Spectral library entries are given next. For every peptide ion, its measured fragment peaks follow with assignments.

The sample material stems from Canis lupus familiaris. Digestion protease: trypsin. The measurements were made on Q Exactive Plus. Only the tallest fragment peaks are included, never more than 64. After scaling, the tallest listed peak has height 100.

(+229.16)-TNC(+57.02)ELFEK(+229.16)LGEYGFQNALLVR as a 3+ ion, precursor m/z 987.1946
[110.072, 16] / [120.081, 39] = imm F / [121.029, 9]
[133.044, 9] = imm C(cam) / [136.075, 22] = imm Y / [138.055, 97]
[144.066, 10] / [156.123, 7] / [158.093, 6] = y1-NH3
[159.092, 10] / [167.034, 6] / [168.066, 32]
[173.150, 14] / [175.119, 35] = y1 / [186.076, 11]
[186.153, 12] / [204.087, 33] / [227.102, 8]
[230.170, 100] = whole tag / [248.180, 26] / [274.093, 14]
[274.186, 6] = y2 / [284.127, 7] / [308.196, 7]
[331.219, 13] = b1 / [366.142, 13] / [376.277, 21]
[433.297, 19] / [445.262, 8] = b2 / [473.328, 6]
[500.353, 7] = y4 / [546.381, 8] / [571.393, 6] = y5
[693.453, 6] / [734.339, 12] = b4 / [740.394, 7] = y13++
[740.897, 15] = b8++ / [749.474, 11] / [783.445, 7]
[797.444, 12] = b9++ / [847.406, 10] = b5 / [890.473, 14] = b11++
[966.199, 13] / [972.011, 6] = b12++ / [972.515, 10] = b12++ M+1
[981.185, 8] = precursor-H2O+++ / [981.848, 10] / [985.070, 7]
[1017.590, 12] = y9 / [1057.590, 7] / [1074.057, 7] = b14++
[1113.633, 7] = y17++ / [1123.533, 12] = b7 / [1180.637, 13] = y10
[1231.106, 7] / [1315.658, 6] / [1366.709, 20] = y12
[1393.221, 6] = b20++ / [1394.215, 9] / [1401.731, 8]
[1402.741, 27] / [1403.223, 45] / [1479.810, 9] = y13
[1480.781, 13] = b8
P(correct): 99%

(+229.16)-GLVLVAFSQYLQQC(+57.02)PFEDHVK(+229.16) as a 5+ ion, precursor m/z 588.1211
[101.071, 24] = imm Q / [103.055, 6] / [105.066, 7]
[110.072, 8] = imm H / [120.081, 100] = imm F / [133.043, 12] = imm C(cam)
[136.076, 33] = imm Y / [146.092, 8] / [181.060, 4]
[191.118, 13] = internal-AF-CO / [216.098, 21] = internal-SQ / [217.133, 11] = internal-PF-CO
[219.113, 9] = internal-AF / [230.170, 14] = whole tag / [235.107, 5] = internal-FS
[240.098, 5] / [242.150, 6] = internal-LQ / [245.129, 5] = internal-PF
[249.159, 6] / [257.125, 5] = internal-QQ / [287.193, 6] = b1
[306.706, 5] = y3++ / [345.157, 5] = internal-FSQ-H2O / [356.252, 9]
[363.168, 5] = internal-FSQ / [372.281, 9] = a2 / [374.171, 4] = internal-PFE
[376.276, 41] = y1 / [379.161, 8] = internal-SQY / [391.771, 8]
[400.276, 26] = b2 / [405.215, 4] = internal-QYL / [428.738, 5] = y5++
[462.331, 12] / [471.349, 8] = a3 / [475.344, 21] = y2
[489.196, 5] = internal-PFED / [499.344, 66] = b3 / [502.275, 7] = y6++
[505.319, 9] / [550.801, 40] = y7++ / [584.436, 4] = a4
[604.387, 4] / [612.426, 88] = b4 / [621.808, 4] = y8-H2O++
[622.304, 7] = y8-NH3++ / [626.260, 4] = internal-PFEDH / [630.816, 15] = y8++
[685.839, 5] = y9-H2O++ / [686.332, 15] = y9-NH3++ / [687.430, 5]
[694.843, 4] = y9++ / [711.497, 26] = b5 / [727.431, 11] = y4
[733.376, 4] / [741.852, 4] / [749.872, 5] = y10-H2O++
[750.365, 18] = y10-NH3++ / [751.352, 4] / [782.534, 22] = b6
[815.415, 6] = y11++ / [818.360, 5] / [856.474, 7] = y5
[1100.594, 18] = y7
P(correct): 99%